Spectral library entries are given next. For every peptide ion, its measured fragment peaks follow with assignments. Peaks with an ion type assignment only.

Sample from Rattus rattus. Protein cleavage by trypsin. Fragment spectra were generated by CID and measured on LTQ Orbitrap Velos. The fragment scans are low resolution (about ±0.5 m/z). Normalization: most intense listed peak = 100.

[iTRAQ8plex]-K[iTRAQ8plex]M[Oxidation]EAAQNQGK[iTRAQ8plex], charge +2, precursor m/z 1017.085
1267.77  4.3 = b6-NH3 M+1
1266.72  7.9 = b6-NH3
1020.66  4.5 = y7
985.26  100.0 = a3
949.74  6.9 = y6
878.60  5.6 = y5
866.55  4.2 = b2-H2O
750.51  6.1 = y4
737.53  9.4 = b1
Chance of being right: 99%

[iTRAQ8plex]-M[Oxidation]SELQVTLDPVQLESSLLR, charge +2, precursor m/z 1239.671
1812.00  3.8 = y16 M+1
1811.08  5.4 = y16
1681.05  3.0 = y15-NH3
1570.91  8.3 = y14 M+1
1569.95  10.8 = y14
1471.91  20.4 = y13 M+1
1470.93  24.7 = y13
1370.85  6.8 = y12 M+1
1369.81  9.8 = y12
1338.80  25.9 = b9 M+1
1337.84  35.4 = b9
1257.85  10.2 = y11 M+1
1256.91  15.0 = y11
1143.04  51.3 = y10 M+1
1142.11  100.0 = y10
1009.24  7.7 = b6 M+1
1008.33  10.1 = b6
910.27  3.1 = b5 M+1
909.22  10.8 = b5
817.34  4.0 = y7
781.31  3.7 = b4
704.30  2.6 = y6
668.23  4.1 = b3
575.34  6.3 = y5
452.28  4.2 = b1
Chance of being right: 99%

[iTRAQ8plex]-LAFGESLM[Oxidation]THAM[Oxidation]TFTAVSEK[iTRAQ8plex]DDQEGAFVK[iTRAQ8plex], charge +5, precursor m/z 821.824
1137.24  94.2 = b26³⁺
1116.81  8.4 = b18²⁺ or y15²⁺
1095.42  9.4 = y24³⁺
1073.32  37.9 = b17²⁺
1023.87  45.6 = b16²⁺
1014.71  11.0 = b16-H2O²⁺
1008.85  10.3 = b22³⁺
988.19  6.2 = b15²⁺
979.22  21.5 = b15-H2O²⁺
954.75  14.5 = y6
937.78  17.0 = b14²⁺ or y11²⁺
932.18  12.4 = b20³⁺
825.78  10.6 = y5
768.59  11.3 = y4
698.55  15.2 = y3 M+1
697.57  56.1 = y3
551.37  13.2 = y2 M+1
550.41  78.5 = y2
452.32  14.8 = y1 M+1
451.40  100.0 = y1
418.44  8.1 = b1
Chance of being right: 98%

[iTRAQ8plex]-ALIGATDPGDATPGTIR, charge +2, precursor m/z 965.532
1555.76  17.4 = y16 M+1
1554.80  18.8 = y16
1442.74  15.9 = y15 M+1
1441.77  18.3 = y15
1388.79  7.2 = b12 M+1
1387.81  8.9 = b12
1329.70  40.7 = y14 M+1
1328.65  59.0 = y14
1271.72  7.9 = y13
1216.78  21.6 = b10 M+1
1215.67  42.7 = b10
1200.64  12.5 = y12
831.45  15.2 = b6
731.38  10.4 = b5 M+1
730.42  29.4 = b5
716.39  33.4 = y7 M+1
715.34  100.0 = y7
660.45  7.1 = b4 M+1
659.44  22.6 = b4
603.42  18.6 = b3 M+1
602.39  69.7 = b3
574.45  16.4 = a3
543.38  19.1 = y5
490.46  13.4 = b2 M+1
489.45  74.8 = b2
461.47  15.3 = a2
376.43  57.3 = b1
Chance of being right: 99%